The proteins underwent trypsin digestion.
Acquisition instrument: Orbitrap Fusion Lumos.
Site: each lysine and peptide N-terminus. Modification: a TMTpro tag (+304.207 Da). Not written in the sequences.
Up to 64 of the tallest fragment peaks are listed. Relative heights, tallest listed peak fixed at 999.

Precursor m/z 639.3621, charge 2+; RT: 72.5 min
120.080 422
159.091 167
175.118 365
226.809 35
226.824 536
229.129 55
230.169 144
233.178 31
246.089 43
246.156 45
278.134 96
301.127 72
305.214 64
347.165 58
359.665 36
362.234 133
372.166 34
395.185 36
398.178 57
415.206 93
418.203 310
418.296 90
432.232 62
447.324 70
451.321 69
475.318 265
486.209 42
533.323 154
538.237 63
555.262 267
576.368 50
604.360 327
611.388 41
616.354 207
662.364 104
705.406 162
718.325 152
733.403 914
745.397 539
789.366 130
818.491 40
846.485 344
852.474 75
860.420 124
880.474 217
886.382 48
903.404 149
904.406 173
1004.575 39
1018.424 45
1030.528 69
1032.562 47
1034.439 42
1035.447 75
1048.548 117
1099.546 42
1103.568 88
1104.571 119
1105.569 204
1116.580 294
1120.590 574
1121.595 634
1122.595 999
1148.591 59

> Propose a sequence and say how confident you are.
* LDEALWAR	almost certain, 99%

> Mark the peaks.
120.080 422 ?
159.091 167 immonium W
175.118 365 y1
226.809 35 ?
226.824 536 ?
229.129 55 y2-NH3
230.169 144 ?
233.178 31 ?
246.089 43 ?
246.156 45 y2
278.134 96 ?
301.127 72 ?
305.214 64 whole tag
347.165 58 ?
359.665 36 ?
362.234 133 ?
372.166 34 ?
395.185 36 ?
398.178 57 ?
415.206 93 y3-NH3
418.203 310 ?
418.296 90 b1
432.232 62 y3
447.324 70 ?
451.321 69 ?
475.318 265 ?
486.209 42 ?
533.323 154 b2
538.237 63 ?
555.262 267 ?
576.368 50 ?
604.360 327 ?
611.388 41 ?
616.354 207 y5
662.364 104 b3
705.406 162 a4
718.325 152 ?
733.403 914 b4
745.397 539 y6
789.366 130 ?
818.491 40 a5
846.485 344 b5
852.474 75 ?
860.420 124 y7
880.474 217 ?
886.382 48 ?
903.404 149 ?
904.406 173 ?
1004.575 39 a6
1018.424 45 ?
1030.528 69 ?
1032.562 47 b6
1034.439 42 ?
1035.447 75 ?
1048.548 117 ?
1099.546 42 ?
1103.568 88 ?
1104.571 119 ?
1105.569 204 ?
1116.580 294 ?
1120.590 574 ?
1121.595 634 ?
1122.595 999 ?
1148.591 59 ?